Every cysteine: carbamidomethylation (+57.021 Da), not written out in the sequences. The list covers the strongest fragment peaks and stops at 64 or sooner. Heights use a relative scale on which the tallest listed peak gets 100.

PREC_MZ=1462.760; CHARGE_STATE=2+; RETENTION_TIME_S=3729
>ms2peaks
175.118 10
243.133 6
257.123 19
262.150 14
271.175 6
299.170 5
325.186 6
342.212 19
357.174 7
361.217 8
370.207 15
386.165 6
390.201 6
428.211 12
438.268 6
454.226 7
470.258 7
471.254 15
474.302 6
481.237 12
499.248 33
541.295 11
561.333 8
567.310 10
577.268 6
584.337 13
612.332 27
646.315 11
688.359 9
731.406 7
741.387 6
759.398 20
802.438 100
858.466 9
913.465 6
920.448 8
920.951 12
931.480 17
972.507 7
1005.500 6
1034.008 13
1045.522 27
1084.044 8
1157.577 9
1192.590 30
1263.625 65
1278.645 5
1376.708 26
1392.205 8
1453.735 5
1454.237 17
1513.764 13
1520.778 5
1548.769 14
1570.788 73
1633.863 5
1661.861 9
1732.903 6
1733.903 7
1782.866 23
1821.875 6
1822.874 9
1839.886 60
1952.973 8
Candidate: AAGGIELFVGGIGPDGHIAFNEPGSSLVSR
Confidence: firm, 99%
Lower-ranked matches: n/a
Elemental formula: C130H202N36O41
Intensity explained: 90%
Taxon: Homo sapiens
Observed mass: 2923.505 Da
Residues the ladder does not order: A1-G4, P14-D15, P23-S25
Fragment matches: 175.12 -> y1+; 262.15 -> y2+; 361.22 -> y3+; 474.30 -> y4+; 561.33 -> y5+; 802.44 -> y8+; 931.48 -> y9+; 1045.52 -> y10+; 1192.59 -> y11+; 1263.63 -> y12+; 1376.71 -> y13+; 1513.76 -> y14+; 1570.79 -> y15+; 1782.87 -> y17+; 1839.89 -> y18+; 920.45 -> y18++; 1952.97 -> y19+; 1005.50 -> y20++; 1034.01 -> y21++; 257.12 -> b4+; 370.21 -> b5+; 499.25 -> b6+; 612.33 -> b7+; 759.40 -> b8+; 858.47 -> b9+; 972.51 -> b11+; 1548.77 -> b17+; 1661.86 -> b18+; 1732.90 -> b19+; 688.36 -> y7-NH3+; 913.47 -> y9-H2O+; 1821.88 -> y18-H2O+; 1822.87 -> y18-NH3+; 481.24 -> b6-H2O+; 741.39 -> b8-H2O+; 342.21 -> a5+; 471.25 -> a6+; 584.34 -> a7+; 731.41 -> a8+; 1520.78 -> a17+; 1633.86 -> a18+; 1453.74 -> precursor-H2O++; 1454.24 -> precursor-NH3++; 243.13 -> IE internal; 299.17 -> AGGI internal; 325.19 -> GIGP internal; 357.17 -> GGIE internal; 390.20 -> ELF internal; 541.30 -> PGSSLV internal; 920.95 -> y18++ iso1; 1733.90 -> b19+ iso1

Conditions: Sample from Homo sapiens. Peptides were generated by digestion with trypsin. The fragmentation method was HCD.